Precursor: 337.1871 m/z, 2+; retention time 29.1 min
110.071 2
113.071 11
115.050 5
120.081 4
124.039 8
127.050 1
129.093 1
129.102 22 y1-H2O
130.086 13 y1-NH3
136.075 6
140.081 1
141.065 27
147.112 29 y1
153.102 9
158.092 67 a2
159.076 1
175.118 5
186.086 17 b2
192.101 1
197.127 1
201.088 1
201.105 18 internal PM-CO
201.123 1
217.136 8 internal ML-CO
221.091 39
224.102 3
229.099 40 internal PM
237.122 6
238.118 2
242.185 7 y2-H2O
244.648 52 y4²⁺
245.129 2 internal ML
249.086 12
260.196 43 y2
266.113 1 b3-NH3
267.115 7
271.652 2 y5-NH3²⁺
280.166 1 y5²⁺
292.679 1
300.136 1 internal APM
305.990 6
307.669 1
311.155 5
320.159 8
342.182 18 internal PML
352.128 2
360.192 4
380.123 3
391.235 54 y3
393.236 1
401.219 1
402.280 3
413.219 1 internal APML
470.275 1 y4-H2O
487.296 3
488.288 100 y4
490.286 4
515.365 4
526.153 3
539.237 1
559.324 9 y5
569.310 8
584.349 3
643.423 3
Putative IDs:
1) NAPMLK: 0.98
PTMs: none
Molecular formula: C29H52N8O8S
Calculated mass: 672.3629 Da
Matched intensity: 70%
Cleavages seen: 5 of 5
Protein: Small nuclear ribonucleoprotein Sm D3 (SNRPD3, P62318)
Position in protein: 79-84
Order not fixed by the main ion series: none

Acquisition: Source species: Homo sapiens. The protease here was trypsin. Frag. method: HCD.